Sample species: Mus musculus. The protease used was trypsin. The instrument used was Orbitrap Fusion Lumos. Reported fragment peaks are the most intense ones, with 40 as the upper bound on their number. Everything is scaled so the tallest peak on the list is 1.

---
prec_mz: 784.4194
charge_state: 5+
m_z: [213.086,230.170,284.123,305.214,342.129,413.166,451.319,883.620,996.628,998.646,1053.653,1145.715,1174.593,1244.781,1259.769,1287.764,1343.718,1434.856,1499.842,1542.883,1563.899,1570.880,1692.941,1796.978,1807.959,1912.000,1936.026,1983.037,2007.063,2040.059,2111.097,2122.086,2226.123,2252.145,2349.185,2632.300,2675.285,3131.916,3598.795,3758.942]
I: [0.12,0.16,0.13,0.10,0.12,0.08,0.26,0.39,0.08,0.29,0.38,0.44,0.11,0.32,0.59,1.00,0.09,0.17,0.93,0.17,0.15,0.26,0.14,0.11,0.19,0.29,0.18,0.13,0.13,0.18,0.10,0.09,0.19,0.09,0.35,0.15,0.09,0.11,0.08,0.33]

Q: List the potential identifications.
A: (+304.21)-K(+304.21)ASTGPHPDAPEDAGADEEW(+3.99)VFDK(+304.21)K(+304.21)
Certainty: highly likely

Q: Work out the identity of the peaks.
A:
1287.76,b7
1499.84,b9
1259.77,a7
1145.72,y4
883.62,y2
1053.65,b5
1244.78,y5
1912.00,b13
998.65,y3
1570.88,b10
451.32,y1
1807.96,y9
2226.12,b17
2040.06,b15
1936.03,y11
1434.86,y6
1542.88,a10
1563.90,y7
1692.94,y8
1983.04,b14
284.12,PDA internal
2007.06,y12
213.09,PD internal
342.13,PED internal
1174.59,y15²⁺
1796.98,b12
305.21,whole tag
2111.10,b16
2122.09,y13
413.17,DAPE internal
996.63,b4

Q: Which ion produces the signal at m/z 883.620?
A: The peak at m/z 883.620 belongs to y2, i.e. the last 2 residues (KK), charge 1+.

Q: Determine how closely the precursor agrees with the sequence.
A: The calculated m/z is 784.4191, so the error is +0.4 ppm.

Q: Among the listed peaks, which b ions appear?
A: b4, b5, b7, b9, b10, b12, b13, b14, b15, b16 and b17.

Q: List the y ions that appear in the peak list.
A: y1, y2, y3, y4, y5, y6, y7, y8, y9, y11, y12, y13 and y15.